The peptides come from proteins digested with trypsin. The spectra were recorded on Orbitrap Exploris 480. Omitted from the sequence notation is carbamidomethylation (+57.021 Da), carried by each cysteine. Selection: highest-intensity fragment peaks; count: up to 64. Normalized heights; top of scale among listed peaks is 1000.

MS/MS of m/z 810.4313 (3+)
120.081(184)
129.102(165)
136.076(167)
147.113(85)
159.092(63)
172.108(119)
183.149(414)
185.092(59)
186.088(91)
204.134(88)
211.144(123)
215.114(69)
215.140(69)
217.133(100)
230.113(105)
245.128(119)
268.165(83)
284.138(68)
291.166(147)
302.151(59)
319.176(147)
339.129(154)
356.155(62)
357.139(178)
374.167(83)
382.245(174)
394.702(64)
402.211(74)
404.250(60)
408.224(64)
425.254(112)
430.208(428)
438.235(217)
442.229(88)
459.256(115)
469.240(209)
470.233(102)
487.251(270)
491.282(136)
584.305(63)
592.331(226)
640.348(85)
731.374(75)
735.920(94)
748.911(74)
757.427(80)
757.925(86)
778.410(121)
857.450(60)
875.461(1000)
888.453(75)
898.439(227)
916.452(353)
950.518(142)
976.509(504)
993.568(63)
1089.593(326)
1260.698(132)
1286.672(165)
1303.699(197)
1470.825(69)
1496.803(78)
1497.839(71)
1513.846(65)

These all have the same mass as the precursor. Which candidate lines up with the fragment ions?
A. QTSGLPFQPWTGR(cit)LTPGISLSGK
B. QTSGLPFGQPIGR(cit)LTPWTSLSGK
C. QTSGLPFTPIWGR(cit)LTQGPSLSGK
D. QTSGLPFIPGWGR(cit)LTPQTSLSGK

Candidate B, QTSGLPFGQPIGR(cit)LTPWTSLSGK.

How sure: high
Ions assigned: 875.461 is y8, 976.509 is y9, 430.208 is int. PFGQ, 183.149 is int. LP-CO, 916.452 is b9, 1089.593 is y10, 487.251 is b5, 898.439 is b9-H2O, 592.331 is y6, 438.235 is y8^2, 469.240 is b5-H2O, 1303.699 is y12, 120.081 is imm F, 357.139 is b4-NH3, 1286.672 is y12-NH3, 129.102 is y1-H2O, 291.166 is y3, 491.282 is y5, 211.144 is int. LP, 778.410 is y7, 245.128 is int. PF, 459.256 is a5, 230.113 is b2, 217.133 is int. PF-CO, 186.088 is int. GQ, 204.134 is y2, 757.925 is y14^2 M+1, 147.113 is y1, 640.348 is int. PFGQPI, 374.167 is b4, 268.165 is int. GLP, 757.427 is y14^2, 1496.803 is y14-NH3, 888.453 is a9, 731.374 is b7, 748.911 is y14-NH3^2, 215.140 is int. LT, 215.114 is int. GR(cit), 284.138 is int. PW, 1513.846 is y14, 159.092 is imm W, 584.305 is b6, 356.155 is b4-H2O, 404.250 is y4, 857.450 is y8-H2O, 302.151 is int. PFG